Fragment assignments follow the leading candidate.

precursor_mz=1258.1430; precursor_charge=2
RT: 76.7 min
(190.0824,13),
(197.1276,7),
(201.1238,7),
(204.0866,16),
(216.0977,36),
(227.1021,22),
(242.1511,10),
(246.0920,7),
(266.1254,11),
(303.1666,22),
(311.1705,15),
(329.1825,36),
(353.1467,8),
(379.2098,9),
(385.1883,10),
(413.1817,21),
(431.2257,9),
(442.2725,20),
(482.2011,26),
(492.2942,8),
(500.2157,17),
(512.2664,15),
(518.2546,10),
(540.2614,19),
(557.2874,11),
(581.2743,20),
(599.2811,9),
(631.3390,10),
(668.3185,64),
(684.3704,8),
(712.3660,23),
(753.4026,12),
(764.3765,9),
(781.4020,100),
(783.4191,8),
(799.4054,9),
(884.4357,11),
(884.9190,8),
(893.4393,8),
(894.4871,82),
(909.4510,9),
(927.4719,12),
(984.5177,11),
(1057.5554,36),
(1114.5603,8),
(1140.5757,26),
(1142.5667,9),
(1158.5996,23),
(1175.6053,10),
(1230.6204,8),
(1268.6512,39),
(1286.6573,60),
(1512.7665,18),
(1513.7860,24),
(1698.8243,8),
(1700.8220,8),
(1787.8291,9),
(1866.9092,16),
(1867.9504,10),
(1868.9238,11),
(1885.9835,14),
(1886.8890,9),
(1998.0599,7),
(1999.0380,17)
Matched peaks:
m/z 190.0824: y2
m/z 303.1666: y3
m/z 431.2257: y4
m/z 518.2546: y5
m/z 631.3390: y6
m/z 540.2614: b5
m/z 668.3185: b6
m/z 781.4020: b7
m/z 894.4871: b8
m/z 1057.5554: b9
m/z 1158.5996: b10
m/z 1286.6573: b11
m/z 1512.7665: b13
m/z 1698.8243: b14
m/z 893.4393: b15^2+
m/z 1114.5603: y10-18
m/z 385.1883: b4-18
m/z 764.3765: b7-17
m/z 1140.5757: b10-18
m/z 1268.6512: b11-18
m/z 884.4357: b15-18^2+
m/z 884.9190: b15-17^2+
m/z 1866.9092: b16-18
m/z 512.2664: a5
m/z 201.1238: internal LS
m/z 216.0977: internal SQ
m/z 227.1021: internal PE
m/z 242.1511: internal QI
m/z 266.1254: internal HQ
m/z 311.1705: internal LSQ-18
m/z 329.1825: internal LSQ
m/z 379.2098: internal LHQ
m/z 413.1817: internal PEW
m/z 492.2942: internal LHQI
m/z 500.2157: internal PEWS
m/z 599.2811: internal PEWSV
m/z 712.3660: internal PEWSVL
Assignment: MSALHQIIYTQPEWSVLSQIGN
How sure: 99%
Mods: none
Chemical formula: C113H175N29O34S
Monoisotopic mass: 2514.2577 Da
Mass error: +5.5 ppm
Matched intensity: 73%
Bond coverage: 15 of 21

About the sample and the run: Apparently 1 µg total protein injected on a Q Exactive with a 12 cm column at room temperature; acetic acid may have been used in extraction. The peptides result from digestion with trypsin. The fragmentation method was HCD.